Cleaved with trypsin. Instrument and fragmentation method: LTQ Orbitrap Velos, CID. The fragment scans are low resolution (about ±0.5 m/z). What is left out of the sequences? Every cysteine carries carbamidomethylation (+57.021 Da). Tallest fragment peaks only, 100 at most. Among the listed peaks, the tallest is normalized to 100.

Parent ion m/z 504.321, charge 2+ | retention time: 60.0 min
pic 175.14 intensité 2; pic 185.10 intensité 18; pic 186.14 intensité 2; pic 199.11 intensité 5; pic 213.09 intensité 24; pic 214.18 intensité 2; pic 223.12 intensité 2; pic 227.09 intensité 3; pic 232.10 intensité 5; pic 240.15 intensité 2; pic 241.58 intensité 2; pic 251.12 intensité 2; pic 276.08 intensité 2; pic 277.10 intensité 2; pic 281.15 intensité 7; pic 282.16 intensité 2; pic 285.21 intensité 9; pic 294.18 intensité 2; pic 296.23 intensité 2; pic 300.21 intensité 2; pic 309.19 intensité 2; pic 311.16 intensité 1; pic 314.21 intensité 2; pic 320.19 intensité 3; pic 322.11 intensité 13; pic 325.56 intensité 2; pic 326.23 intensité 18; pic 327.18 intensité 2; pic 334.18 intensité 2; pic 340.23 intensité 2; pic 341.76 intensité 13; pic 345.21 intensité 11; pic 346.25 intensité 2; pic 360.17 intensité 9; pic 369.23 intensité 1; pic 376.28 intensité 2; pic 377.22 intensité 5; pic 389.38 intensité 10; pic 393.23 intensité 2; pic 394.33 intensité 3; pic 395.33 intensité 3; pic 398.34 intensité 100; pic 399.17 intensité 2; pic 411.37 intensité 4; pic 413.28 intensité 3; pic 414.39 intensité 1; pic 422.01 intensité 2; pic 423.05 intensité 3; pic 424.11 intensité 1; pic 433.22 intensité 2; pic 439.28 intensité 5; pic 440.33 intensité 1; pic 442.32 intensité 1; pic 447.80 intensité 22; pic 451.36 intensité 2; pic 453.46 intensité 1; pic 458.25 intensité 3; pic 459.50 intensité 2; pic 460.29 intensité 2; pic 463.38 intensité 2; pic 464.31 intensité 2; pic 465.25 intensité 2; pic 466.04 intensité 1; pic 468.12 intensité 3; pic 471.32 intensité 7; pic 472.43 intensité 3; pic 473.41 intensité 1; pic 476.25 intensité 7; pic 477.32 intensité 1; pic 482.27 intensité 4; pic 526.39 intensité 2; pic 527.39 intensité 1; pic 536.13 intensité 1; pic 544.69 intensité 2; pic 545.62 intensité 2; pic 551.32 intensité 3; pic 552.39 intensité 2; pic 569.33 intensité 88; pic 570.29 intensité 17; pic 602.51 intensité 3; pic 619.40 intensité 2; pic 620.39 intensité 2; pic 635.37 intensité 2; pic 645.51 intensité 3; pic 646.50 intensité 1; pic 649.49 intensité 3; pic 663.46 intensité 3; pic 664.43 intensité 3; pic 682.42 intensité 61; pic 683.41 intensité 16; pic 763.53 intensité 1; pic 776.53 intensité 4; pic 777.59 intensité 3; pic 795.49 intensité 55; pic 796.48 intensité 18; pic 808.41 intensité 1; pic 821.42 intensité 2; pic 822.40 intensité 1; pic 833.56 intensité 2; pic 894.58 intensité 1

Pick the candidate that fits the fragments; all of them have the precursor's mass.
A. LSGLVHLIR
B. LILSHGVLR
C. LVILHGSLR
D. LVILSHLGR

Select D (LVILSHLGR).

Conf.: 0.99
Explained peaks: {"a2": 185.10, "b2": 213.09, "y2": 232.10, "y5++": 285.21, "b3": 326.23, "y6++": 341.76, "y3": 345.21, "y7++": 398.34, "b4": 439.28, "b4 isotope": 440.33, "y8++": 447.80, "y4-H2O": 464.31, "y4": 482.27, "y5-H2O": 551.32, "y5": 569.33, "y5 isotope": 570.29, "b6": 663.46, "y6": 682.42, "y6 isotope": 683.41, "b7": 776.53, "y7": 795.49, "y7 isotope": 796.48}